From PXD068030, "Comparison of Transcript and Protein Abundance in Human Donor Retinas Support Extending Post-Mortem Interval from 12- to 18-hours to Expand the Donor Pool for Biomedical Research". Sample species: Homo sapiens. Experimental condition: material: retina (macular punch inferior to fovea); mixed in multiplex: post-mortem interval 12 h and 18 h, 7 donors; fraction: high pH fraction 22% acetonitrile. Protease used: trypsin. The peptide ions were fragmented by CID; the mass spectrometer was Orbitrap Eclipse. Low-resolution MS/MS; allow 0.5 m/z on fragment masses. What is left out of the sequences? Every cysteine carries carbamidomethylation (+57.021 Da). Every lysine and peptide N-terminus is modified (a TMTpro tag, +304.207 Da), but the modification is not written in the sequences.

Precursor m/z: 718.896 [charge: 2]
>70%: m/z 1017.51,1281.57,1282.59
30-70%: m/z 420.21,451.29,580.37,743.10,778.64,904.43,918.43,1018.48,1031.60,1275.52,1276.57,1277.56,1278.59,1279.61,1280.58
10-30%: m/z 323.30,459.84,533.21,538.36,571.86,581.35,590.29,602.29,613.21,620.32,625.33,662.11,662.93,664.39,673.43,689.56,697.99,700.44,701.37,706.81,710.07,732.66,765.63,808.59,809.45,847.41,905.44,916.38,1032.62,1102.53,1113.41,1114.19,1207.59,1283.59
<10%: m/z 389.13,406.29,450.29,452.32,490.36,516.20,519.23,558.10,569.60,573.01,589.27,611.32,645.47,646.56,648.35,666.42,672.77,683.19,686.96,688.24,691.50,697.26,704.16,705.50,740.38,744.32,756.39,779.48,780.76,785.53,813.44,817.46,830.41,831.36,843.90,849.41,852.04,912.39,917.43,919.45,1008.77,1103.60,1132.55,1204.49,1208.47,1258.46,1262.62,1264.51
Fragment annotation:
ion	m/z
y3	406.29
y4	519.23
y5	590.29
y7	817.46
y8	904.43
y9	1017.51
b1	420.21
b2	533.21
b3	620.32
b5	847.41
b6	918.43
b7	1031.60
b8	1102.53
b9	1262.62
y3-NH3	389.13
b3-H2O	602.29
b4-H2O	701.37
b5-NH3	830.41
a4	691.50
precursor-H2O²⁺	710.07
b5-NH3 isotope	831.36
y8 isotope	905.44
b6 isotope	919.45
y9 isotope	1018.48
b7 isotope	1032.62
b8 isotope	1103.60
Potential peptides:
#1 DISVQAIACR, 0.99
Modified residues: only the fixed ones | Elemental formula: C54[13C]7H106N16[15N]2O19S | Theoretical neutral mass: 1435.7778 Da | Bonds covered: 8 of 9 | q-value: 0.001 | Species: Homo sapiens | Observed mass: 1435.777 Da | Residues the ladder does not order: V4-Q5